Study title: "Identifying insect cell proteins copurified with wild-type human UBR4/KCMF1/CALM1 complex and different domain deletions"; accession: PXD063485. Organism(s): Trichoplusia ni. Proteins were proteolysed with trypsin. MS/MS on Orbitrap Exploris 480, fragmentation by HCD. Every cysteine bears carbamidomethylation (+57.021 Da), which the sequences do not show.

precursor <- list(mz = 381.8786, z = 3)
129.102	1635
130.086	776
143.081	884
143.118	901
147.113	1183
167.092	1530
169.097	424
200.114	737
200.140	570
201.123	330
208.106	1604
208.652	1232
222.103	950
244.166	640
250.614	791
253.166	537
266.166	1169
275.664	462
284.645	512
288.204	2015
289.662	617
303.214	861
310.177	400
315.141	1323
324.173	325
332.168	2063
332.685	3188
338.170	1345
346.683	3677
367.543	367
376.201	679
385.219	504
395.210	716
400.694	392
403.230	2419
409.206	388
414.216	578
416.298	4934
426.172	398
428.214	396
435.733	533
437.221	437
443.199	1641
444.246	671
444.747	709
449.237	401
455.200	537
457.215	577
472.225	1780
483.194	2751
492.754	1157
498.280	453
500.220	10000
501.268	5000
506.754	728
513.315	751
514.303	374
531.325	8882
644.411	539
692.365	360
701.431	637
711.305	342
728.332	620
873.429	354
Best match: (carb)-RDQGIDIRK, 90%
Modifications: carbamylation on the N-terminus; Matched intensity: 54%; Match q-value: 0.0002; Protein match: Heat shock 70 kDa protein cognate 5 (LOC113505692, A0A7E5WTY1); Species: Trichoplusia ni; Measured neutral mass: 1142.614 Da
Assignments:
- 147.113: y1 +K
- 303.214: y2 +R
- 416.298: y3 +I
- 208.652: y3(2+)
- 531.325: y4 +D
- 266.166: y4(2+)
- 644.411: y5 +I
- 701.431: y6 +G
- 200.114: b1 +(carb)-R
- 315.141: b2 +D
- 443.199: b3 +Q
- 222.103: b3(2+)
- 500.220: b4 +G
- 250.614: b4(2+)
- 728.332: b6 +ID
- 129.102: y1-18
- 130.086: y1-17
- 200.140: y3-17(2+)
- 513.315: y4-18
- 514.303: y4-17
- 426.172: b3-17
- 483.194: b4-17
- 711.305: b6-17
- 472.225: a4
- 376.201: p-17(3+)
- 385.219: internal DIR